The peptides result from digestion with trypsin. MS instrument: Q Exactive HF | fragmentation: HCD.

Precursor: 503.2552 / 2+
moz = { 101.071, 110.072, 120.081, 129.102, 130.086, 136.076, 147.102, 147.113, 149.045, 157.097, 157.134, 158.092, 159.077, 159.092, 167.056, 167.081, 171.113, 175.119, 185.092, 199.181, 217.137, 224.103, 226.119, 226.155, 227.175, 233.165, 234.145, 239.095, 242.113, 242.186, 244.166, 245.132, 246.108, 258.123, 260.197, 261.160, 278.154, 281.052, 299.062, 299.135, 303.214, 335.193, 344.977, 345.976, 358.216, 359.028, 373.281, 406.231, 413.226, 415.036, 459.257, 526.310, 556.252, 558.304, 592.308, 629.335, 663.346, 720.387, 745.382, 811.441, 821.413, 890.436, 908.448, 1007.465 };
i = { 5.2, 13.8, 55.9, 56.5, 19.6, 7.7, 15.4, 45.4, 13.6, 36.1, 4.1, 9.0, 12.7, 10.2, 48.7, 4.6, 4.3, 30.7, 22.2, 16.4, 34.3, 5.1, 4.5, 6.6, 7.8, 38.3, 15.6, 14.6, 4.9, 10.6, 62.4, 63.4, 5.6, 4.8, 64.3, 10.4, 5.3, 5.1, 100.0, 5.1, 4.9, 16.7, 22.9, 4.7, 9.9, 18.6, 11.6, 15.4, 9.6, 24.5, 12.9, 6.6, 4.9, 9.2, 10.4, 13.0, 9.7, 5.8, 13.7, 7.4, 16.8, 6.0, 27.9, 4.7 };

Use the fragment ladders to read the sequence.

With a charge of 2+, the precursor at m/z 503.2552 amounts to 1004.496 Da as a neutral molecule.

y ions read from the C-terminal end; the starting point is water plus a proton (19.018):
y1 147.113: +128.095 = K
y2 234.145: +87.032 = S
y3 335.193: +101.048 = T
y4 406.231: +71.038 = A
y5 592.308: +186.077 = W
y6 663.346: +71.038 = A
y8 821.413: +158.067 = possibly A + S, or G + T
y9 908.448: +87.035 = S
Intact peptide (MH+) less the final y ion: 97.06 = P

For the b series, read from the N-terminus and start from a proton (1.007):
b2 185.092: +184.085 = possibly P + S
b3 242.113: +57.021 = G

From b 242.113, y 663.346 and the neutral mass: 101.05 = T

The matching sequence is PSGTAWATSK, which has a calculated mass of 1004.493 Da.

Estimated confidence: very high
Annotated peaks:
y1-H2O: 129.10
y1-NH3: 130.09
y1: 147.11
a2: 157.10
imm(W): 159.09
b2-H2O: 167.08
b2: 185.09
b3-H2O: 224.10
y2: 234.15
b3: 242.11
SGT internal: 246.11
y3: 335.19
y4: 406.23
y5: 592.31
y6: 663.35
y8: 821.41
y9-H2O: 890.44
y9: 908.45